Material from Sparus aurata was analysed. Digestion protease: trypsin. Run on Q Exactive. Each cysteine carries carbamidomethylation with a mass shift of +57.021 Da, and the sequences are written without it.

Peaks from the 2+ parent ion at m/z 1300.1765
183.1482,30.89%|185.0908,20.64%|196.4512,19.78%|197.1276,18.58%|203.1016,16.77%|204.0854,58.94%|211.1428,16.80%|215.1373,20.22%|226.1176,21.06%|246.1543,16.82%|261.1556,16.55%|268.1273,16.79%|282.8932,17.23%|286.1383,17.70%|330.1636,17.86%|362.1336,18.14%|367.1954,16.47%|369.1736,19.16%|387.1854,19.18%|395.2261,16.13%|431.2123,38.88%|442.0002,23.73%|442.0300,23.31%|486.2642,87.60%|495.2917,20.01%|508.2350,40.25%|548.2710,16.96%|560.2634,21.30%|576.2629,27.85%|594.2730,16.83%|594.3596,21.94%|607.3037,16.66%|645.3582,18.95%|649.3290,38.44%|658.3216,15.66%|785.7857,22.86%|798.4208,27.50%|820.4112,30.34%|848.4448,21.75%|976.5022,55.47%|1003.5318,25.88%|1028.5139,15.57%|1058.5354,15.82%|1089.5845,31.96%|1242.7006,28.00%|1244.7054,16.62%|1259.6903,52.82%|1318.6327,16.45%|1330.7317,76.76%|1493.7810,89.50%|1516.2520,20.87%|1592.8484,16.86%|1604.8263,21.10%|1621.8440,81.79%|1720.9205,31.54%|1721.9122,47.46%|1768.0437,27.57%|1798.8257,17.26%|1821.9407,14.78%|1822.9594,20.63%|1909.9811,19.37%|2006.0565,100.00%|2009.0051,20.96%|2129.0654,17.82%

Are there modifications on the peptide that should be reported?
No, none.

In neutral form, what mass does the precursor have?
Evaluating 2 × (m/z − 1.00728) gives 2598.338 Da.

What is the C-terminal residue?
R, that is, arginine.

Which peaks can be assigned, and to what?
y2+ +AR = 246.1543 | y4+ +MM = 508.2350 | y5+ +V = 607.3037 | y7+ +QL = 848.4448 | y8+ +Q = 976.5022 | y9+ +I = 1089.5845 | y11+ +GL = 1259.6903 | y12+ +A = 1330.7317 | y13+ +Y = 1493.7810 | y14+ +Q = 1621.8440 | y15+ +V = 1720.9205 | y16+ +T = 1821.9407 | y18+ +PS = 2006.0565 | y18++ = 1003.5318 | b2+ +TT = 203.1016 | b4+ +LD = 431.2123 | b5+ +Y = 594.2730 | y14-NH3+ = 1604.8263 | b2-H2O+ = 185.0908 | b5-H2O+ = 576.2629 | int TL-H2O = 197.1276 | int TL = 215.1373 | int PST-H2O = 268.1273 | int PST = 286.1383 | int TLD = 330.1636 | y15+ isotope = 1721.9122 | y16+ isotope = 1822.9594

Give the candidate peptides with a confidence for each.
TTLDYPSTVQYAGLIQQLVMMAR
Match confidence: 90%
Also possible: none close

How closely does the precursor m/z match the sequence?
Using the theoretical m/z of 1300.1666, one obtains an error of +7.6 ppm.

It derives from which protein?
Dynein light chain roadblock (DYNLRB1, A0A671W266), residues 32 to 54.